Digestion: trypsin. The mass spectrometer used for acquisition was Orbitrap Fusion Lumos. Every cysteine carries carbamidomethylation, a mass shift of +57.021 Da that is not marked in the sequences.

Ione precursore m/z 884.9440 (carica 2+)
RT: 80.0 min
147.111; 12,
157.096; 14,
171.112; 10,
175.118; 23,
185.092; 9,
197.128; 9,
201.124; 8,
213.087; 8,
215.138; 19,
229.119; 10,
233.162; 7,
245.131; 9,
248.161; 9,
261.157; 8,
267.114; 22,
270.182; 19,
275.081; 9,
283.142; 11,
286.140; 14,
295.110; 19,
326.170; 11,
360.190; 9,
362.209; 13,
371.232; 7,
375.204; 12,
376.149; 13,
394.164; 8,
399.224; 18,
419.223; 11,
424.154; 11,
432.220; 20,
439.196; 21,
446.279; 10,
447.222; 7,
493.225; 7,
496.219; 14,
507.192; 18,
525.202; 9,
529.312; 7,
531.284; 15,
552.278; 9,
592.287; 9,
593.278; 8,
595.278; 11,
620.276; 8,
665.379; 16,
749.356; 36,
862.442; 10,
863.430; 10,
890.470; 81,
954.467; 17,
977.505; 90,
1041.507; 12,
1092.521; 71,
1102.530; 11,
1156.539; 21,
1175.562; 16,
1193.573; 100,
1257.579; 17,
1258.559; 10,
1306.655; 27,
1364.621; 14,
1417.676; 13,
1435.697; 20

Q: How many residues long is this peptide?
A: The peptide has 16 residues.

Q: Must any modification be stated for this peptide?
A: Yes, it carries oxidation on M15.

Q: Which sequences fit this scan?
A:
* LGVELTDSPYVVSSM[Oxidation]R - confident, 99%

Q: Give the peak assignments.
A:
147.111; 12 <unknown>,
157.096; 14 <unknown>,
171.112; 10 <b2>,
175.118; 23 <y1>,
185.092; 9 <unknown>,
197.128; 9 <unknown>,
201.124; 8 <unknown>,
213.087; 8 <unknown>,
215.138; 19 <unknown>,
229.119; 10 <unknown>,
233.162; 7 <unknown>,
245.131; 9 <unknown>,
248.161; 9 <unknown>,
261.157; 8 <unknown>,
267.114; 22 <unknown>,
270.182; 19 <b3>,
275.081; 9 <unknown>,
283.142; 11 <unknown>,
286.140; 14 <unknown>,
295.110; 19 <unknown>,
326.170; 11 <unknown>,
360.190; 9 <unknown>,
362.209; 13 <unknown>,
371.232; 7 <a4>,
375.204; 12 <unknown>,
376.149; 13 <unknown>,
394.164; 8 <unknown>,
399.224; 18 <b4>,
419.223; 11 <unknown>,
424.154; 11 <unknown>,
432.220; 20 <y4-CH4SO>,
439.196; 21 <unknown>,
446.279; 10 <unknown>,
447.222; 7 <unknown>,
493.225; 7 <unknown>,
496.219; 14 <y4>,
507.192; 18 <unknown>,
525.202; 9 <unknown>,
529.312; 7 <unknown>,
531.284; 15 <unknown>,
552.278; 9 <unknown>,
592.287; 9 <unknown>,
593.278; 8 <unknown>,
595.278; 11 <y5>,
620.276; 8 <y11-H2O 2+>,
665.379; 16 <unknown>,
749.356; 36 <unknown>,
862.442; 10 <unknown>,
863.430; 10 <unknown>,
890.470; 81 <y8-CH4SO>,
954.467; 17 <y8>,
977.505; 90 <y9-CH4SO>,
1041.507; 12 <y9>,
1092.521; 71 <unknown>,
1102.530; 11 <unknown>,
1156.539; 21 <y10>,
1175.562; 16 <unknown>,
1193.573; 100 <y11-CH4SO>,
1257.579; 17 <y11>,
1258.559; 10 <unknown>,
1306.655; 27 <unknown>,
1364.621; 14 <unknown>,
1417.676; 13 <unknown>,
1435.697; 20 <unknown>

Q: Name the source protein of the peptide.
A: Phosphoenolpyruvate carboxykinase [GTP] (g.30617, A0A1B6EVH1, Cuerna arida), residues 53 to 68 (shared; other genes: 1).